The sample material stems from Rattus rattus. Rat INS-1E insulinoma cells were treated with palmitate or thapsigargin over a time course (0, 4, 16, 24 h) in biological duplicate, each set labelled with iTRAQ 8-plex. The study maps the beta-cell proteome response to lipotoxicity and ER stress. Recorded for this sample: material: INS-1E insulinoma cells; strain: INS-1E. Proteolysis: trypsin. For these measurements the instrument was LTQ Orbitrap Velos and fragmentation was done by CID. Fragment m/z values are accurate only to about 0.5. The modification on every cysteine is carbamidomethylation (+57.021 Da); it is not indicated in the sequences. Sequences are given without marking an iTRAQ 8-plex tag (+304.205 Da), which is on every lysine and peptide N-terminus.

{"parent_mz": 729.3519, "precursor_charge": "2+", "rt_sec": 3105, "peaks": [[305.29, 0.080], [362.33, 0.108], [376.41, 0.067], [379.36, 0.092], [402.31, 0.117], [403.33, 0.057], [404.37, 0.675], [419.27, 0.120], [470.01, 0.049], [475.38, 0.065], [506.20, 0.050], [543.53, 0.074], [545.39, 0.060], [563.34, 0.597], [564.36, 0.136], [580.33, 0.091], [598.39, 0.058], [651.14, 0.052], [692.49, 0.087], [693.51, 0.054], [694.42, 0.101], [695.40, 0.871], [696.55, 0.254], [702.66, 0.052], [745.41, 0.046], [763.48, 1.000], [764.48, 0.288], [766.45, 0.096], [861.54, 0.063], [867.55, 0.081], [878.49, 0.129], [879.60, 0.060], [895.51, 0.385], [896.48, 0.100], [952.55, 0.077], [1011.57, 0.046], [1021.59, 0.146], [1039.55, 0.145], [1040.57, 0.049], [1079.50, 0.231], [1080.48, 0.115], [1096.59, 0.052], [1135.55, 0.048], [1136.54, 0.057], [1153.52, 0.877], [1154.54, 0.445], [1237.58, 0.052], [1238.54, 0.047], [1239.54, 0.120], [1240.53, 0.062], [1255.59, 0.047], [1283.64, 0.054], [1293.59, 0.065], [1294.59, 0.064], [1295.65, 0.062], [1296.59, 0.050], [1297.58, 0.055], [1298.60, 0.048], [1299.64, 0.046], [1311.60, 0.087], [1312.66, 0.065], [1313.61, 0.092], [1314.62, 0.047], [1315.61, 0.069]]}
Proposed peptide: GW[+31.9898]DAEGSPFR [probable]
PTMs: dioxidation on W2 | Precursor mass error: +0.2 ppm | Matched intensity: 59% | Backbone bonds with an ion: 9 of 9 | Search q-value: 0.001 | Measured neutral mass: 1456.689 Da
Ions assigned:
763.48: y7+
695.40: b3+
563.34: y5+
895.51: b5+
764.48: y7+ isotope
696.55: b3+ isotope
1079.50: y9-NH3+
1021.59: b7-H2O+
1039.55: b7+
564.36: y5+ isotope
878.49: y8+
419.27: y3+
402.31: y3-NH3+
1080.48: y9-NH3+ isotope
362.33: b1+
896.48: b5+ isotope
766.45: b4+
580.33: b2+
692.49: y6+
305.29: y2-NH3+
952.55: b6+
861.54: y8-NH3+
879.60: y8+ isotope
545.39: y5-H2O+
1136.54: b8+
1283.64: b9+
1096.59: y9+
506.20: y4+
1040.57: b7+ isotope
1011.57: a7+
745.41: y7-H2O+